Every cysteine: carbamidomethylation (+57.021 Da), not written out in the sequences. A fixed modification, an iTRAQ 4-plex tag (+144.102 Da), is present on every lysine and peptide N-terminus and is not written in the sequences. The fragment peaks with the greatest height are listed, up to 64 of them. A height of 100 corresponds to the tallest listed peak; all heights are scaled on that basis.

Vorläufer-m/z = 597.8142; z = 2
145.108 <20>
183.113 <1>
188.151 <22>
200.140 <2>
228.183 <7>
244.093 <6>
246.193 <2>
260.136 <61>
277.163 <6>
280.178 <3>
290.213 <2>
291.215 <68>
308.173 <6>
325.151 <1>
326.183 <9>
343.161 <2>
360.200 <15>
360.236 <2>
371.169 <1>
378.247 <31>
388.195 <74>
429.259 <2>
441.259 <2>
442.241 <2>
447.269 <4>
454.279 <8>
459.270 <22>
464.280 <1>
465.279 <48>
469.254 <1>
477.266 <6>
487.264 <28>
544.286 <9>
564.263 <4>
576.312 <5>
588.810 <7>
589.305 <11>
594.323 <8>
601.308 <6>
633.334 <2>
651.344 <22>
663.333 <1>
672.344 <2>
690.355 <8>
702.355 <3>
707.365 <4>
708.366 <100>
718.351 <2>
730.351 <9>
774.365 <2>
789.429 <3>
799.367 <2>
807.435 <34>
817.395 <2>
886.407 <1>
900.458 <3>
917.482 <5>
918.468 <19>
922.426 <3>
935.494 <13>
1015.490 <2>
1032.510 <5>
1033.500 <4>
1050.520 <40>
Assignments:
291.215,y1
378.247,y2
465.279,y3
594.323,y4
651.344,y5
708.366,y6
807.435,y7
935.494,y8
260.136,b1
388.195,b2
487.264,b3
544.286,b4
601.308,b5
730.351,b6
360.236,y2-18
447.269,y3-18
576.312,y4-18
633.334,y5-18
690.355,y6-18
789.429,y7-18
917.482,y8-18
918.468,y8-17
371.169,b2-17
469.254,b3-18
799.367,b7-18
886.407,b8-18
360.200,a2
459.270,a3
702.355,a6
588.810,p-18^2
589.305,p-17^2
244.093,internal-GGE
343.161,internal-VGGE
145.108,whole tag
Candidate: DQVGGESSK
Confidence: 99%
Precursor mass error: +0.6 ppm | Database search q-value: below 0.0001 | Protein's organism: Mus musculus | Precursor neutral mass: 1193.614 Da | Stretches of unproven order: none

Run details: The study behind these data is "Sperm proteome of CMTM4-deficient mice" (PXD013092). The analysed material came from Mus musculus. Sample details: material: sperm; itraq mix: Cmtm4 knockout and wild type. Protease: trypsin. The experiment used Q Exactive as its mass spectrometer.